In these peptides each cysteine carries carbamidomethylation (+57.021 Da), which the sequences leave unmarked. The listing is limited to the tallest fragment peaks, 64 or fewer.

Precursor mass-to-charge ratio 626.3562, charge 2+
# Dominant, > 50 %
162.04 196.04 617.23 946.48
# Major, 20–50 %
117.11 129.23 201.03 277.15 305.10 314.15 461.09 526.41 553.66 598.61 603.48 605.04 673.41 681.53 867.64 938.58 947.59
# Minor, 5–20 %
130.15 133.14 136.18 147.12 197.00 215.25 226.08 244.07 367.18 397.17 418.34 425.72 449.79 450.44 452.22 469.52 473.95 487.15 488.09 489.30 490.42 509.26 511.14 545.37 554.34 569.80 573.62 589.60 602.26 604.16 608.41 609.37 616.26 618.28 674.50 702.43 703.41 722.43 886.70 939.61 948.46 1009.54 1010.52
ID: EALAGEPRPLAK
Est. probability: 95%
Molecular formula: C55H94N16O17; Theoretical neutral mass: 1250.6983 Da; Error: -0.4 ppm; Intensity explained: 23%
Annotation: y1-H2O 129.23, y1 147.12, b2 201.03, b3 314.15, b4-H2O 367.18, y10++ 526.41, prec-H2O++ 617.23, y6 681.53, y8 867.64, y9 938.58, y9 isotope 939.61

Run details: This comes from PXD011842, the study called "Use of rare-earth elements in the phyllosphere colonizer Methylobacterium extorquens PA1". The sample was sourced from Methylorubrum extorquens PA1. Sample conditions: strain: PA1; material: bacterial cells. Digestion enzyme: trypsin. Which instrument and fragmentation? Orbitrap Fusion and HCD. Expect fragment mass errors of up to 0.5 m/z.